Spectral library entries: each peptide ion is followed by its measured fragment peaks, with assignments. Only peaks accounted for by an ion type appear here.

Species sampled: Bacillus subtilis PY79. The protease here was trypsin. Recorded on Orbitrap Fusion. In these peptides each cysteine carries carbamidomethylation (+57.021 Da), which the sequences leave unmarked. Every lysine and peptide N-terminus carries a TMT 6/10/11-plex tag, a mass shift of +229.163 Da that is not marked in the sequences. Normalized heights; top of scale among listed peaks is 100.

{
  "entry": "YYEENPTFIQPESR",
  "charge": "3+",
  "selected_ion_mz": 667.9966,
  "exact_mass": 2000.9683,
  "x": [102.055,120.081,136.076,171.113,175.119,181.097,199.108,227.103,230.171,245.125,262.151,365.239,393.234,471.221,488.247,528.303,556.298,598.296,599.280,616.306,657.345,685.340,729.390,786.388,814.383,876.459,900.430,911.400,928.425,977.506,1056.547,1074.559,1108.514],
  "h": [10.2,25.1,13.9,12.1,14.8,18.4,11.5,9.3,34.8,8.9,40.3,12.2,35.5,25.4,66.3,9.5,46.0,15.8,19.6,30.5,17.0,70.8,55.0,25.4,92.1,76.7,26.2,27.3,100.0,28.2,9.9,19.7,16.8],
  "ion": ["imm E","imm F","imm Y","int. PT-28","y1","int. PT-18","int. PT","int. PE","tag ion","y2-17","y2","a1","b1","y4-17","y4","a2","b2","y5-18","y5-17","y5","a3","b3","y6","a4","b4","y7","a5","b5-17","b5","y8","y9-18","y9","b7-18"]
}
Confidence in the match: 99%

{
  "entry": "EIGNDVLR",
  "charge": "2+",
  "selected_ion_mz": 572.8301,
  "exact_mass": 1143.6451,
  "x": [158.093,175.119,230.171,331.218,359.214,387.272,472.298,529.320,643.363,673.365,758.390,786.449,857.458,1144.656],
  "h": [5.8,30.9,36.2,7.2,16.0,24.4,7.5,5.6,5.7,6.9,69.3,17.1,15.7,100.0],
  "ion": ["y1-17","y1","tag ion","a1","b1","y3","b2","b3","b4","y6","b5","y7","b6","precursor"]
}
Confidence in the match: 99%

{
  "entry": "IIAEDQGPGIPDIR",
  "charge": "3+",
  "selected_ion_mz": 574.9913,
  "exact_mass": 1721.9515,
  "x": [155.082,175.119,212.104,213.088,230.171,288.204,315.260,343.255,456.340,483.258,500.284,527.377,656.420,670.391,767.443,771.446,824.465,871.510,899.507,956.528],
  "h": [17.3,21.5,7.6,9.2,57.7,100.0,9.7,27.5,42.8,8.9,45.3,44.3,44.4,20.3,36.4,60.8,28.1,13.0,13.3,27.5],
  "ion": ["int. GP","y1","int. GPG","int. PD","tag ion","y2","a1","b1","b2","y4-17","y4","b3","b4","y6","y7","b5","y8","a6","b6","b7"]
}
Confidence in the match: 99%